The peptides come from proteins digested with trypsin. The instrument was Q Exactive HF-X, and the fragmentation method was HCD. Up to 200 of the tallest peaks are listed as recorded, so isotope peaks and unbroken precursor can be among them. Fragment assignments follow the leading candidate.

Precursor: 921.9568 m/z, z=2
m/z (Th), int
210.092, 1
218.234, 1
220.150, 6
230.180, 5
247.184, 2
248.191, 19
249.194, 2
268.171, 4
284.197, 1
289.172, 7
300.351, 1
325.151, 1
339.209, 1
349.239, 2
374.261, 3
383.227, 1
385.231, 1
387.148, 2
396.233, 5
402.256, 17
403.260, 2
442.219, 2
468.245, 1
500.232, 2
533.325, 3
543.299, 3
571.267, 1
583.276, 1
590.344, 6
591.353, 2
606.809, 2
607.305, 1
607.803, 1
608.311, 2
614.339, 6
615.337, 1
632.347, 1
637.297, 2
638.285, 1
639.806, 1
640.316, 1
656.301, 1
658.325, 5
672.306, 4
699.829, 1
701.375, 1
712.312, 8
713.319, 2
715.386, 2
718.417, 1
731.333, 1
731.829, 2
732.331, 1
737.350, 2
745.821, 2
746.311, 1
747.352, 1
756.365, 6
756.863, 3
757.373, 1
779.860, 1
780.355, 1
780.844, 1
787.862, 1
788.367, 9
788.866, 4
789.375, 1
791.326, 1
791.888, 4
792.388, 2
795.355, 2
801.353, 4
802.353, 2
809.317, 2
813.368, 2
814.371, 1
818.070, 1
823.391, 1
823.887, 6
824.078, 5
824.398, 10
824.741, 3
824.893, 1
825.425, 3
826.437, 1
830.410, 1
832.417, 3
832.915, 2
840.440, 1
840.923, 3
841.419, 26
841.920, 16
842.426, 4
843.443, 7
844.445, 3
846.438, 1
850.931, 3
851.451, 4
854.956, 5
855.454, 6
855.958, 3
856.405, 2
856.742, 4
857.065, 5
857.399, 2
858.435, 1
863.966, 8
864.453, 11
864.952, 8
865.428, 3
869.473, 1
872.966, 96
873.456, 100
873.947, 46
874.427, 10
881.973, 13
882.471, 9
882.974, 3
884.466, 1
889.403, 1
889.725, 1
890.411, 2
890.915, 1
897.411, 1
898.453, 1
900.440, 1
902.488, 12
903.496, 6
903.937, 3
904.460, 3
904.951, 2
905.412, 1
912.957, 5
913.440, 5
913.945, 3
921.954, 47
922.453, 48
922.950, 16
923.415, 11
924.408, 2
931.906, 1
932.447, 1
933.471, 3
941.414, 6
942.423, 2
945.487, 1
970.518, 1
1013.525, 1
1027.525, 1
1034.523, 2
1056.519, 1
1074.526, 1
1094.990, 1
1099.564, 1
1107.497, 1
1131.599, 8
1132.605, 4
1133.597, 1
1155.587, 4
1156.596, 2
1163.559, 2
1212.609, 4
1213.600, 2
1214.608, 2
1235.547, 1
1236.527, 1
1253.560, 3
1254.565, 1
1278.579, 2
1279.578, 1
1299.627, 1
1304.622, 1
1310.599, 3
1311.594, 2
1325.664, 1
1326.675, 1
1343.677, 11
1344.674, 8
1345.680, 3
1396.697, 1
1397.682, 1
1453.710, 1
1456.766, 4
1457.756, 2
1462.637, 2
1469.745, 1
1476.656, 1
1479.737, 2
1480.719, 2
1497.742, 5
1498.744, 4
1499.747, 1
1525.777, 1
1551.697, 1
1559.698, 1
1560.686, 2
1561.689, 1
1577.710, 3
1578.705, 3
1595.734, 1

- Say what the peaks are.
  - y2, 248.191
- y3, 349.239
- y5, 533.325
- y6, 590.344
- y9, 902.488
- y11, 1131.599
- y13, 1343.677
- y14, 1456.766
- b2, 220.150
- b3, 387.148
- b4, 500.232
- b6, 712.312
- b7, 813.368
- b8, 941.414
- b11, 1253.560
- b12, 1310.599
- b15, 1595.734
- y2-H2O, 230.180
- y7-NH3, 701.375
- y10-NH3, 1013.525
- y13-H2O, 1325.664
- y15-H3PO4, 1525.777
- b3-H3PO4, 289.172
- b4-H3PO4, 402.256
- b6-H3PO4, 614.339
- b7-H3PO4, 715.386
- b7-H2O, 795.355
- b8-H3PO4, 843.443
- b10-H3PO4, 1027.525
- b10-H2O, 1107.497
- b11-H3PO4, 1155.587
- b11-H2O, 1235.547
- b11-NH3, 1236.527
- b12-H3PO4, 1212.609
- b12-H3PO4 2+, 606.809
- b14-H3PO4, 1396.697
- b14-H2O, 1476.656
- b15-H3PO4, 1497.742
- b15-H2O, 1577.710
- prec-H3PO4 2+, 872.966
- prec-H2O 2+, 912.957
- prec-NH3 2+, 913.440
- prec 2+, 921.954
- y2 M+1, 249.194
- b4-H3PO4 M+1, 403.260
- y6 M+1, 591.353
- b6 M+1, 713.319
- b7 M+1, 814.371
- b8-H3PO4 M+1, 844.445
- y9 M+1, 903.496
- prec-NH3 2+ M+1, 913.945
- prec 2+ M+1, 922.453
- prec 2+ M+2, 922.950
- b8 M+1, 942.423
- y11 M+1, 1132.605
- b11-H3PO4 M+1, 1156.596
- b11 M+1, 1254.565
- b12 M+1, 1311.594
- y13-H2O M+1, 1326.675
- y13 M+1, 1344.674
- y13 M+2, 1345.680
- b15-H3PO4 M+1, 1498.744
- b15-H3PO4 M+2, 1499.747
- b15-H2O M+1, 1578.705

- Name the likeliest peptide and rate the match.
  R(+6.02)GS(+79.97)LPDTQPSQGPSTPK(+4.03) (prob. 99%)

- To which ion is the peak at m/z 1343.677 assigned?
  m/z 1343.677, ion y13, the last 13 residues (PDTQPSQGPSTPK), charge 1+.

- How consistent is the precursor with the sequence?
  We calculate m/z 921.9532, so the error is +3.9 ppm.